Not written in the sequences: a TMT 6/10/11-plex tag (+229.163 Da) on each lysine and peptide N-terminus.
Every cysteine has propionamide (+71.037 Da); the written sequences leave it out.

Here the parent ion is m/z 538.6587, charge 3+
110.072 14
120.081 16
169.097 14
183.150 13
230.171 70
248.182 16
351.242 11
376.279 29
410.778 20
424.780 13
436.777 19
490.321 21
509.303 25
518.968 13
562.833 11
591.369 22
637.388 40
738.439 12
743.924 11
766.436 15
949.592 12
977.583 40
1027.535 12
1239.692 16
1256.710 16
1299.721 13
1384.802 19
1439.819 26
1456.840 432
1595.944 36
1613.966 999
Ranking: {"KNFEFNK": "fairly confident, 90%"}
Elemental formula: C67[13C]12H123N14[15N]3O18
Precursor mass error: -0.2 ppm
Intensity explained: 64%
Bonds covered: 6 of 6
Neutral mass: 1612.954 Da
Order not fixed by the main ion series: none
Explained peaks: {"120.08": "imm(F)", "230.17": "cleaved tag", "351.24": "b2++", "376.28": "y1+", "424.78": "b3++", "490.32": "y2+", "562.83": "b5++", "637.39": "y3+", "766.44": "y4+", "949.59": "a4+", "977.58": "b4+", "1027.54": "y6+", "1613.97": "precursor+"}

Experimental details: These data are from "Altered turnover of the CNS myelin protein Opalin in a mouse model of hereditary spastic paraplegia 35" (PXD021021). The sample derives from Mus musculus. The enzyme used for digestion was trypsin. The experiment used LTQ Orbitrap Velos as its mass spectrometer. Where isotope peaks gave a fragment's charge, it was converted to its singly charged m/z.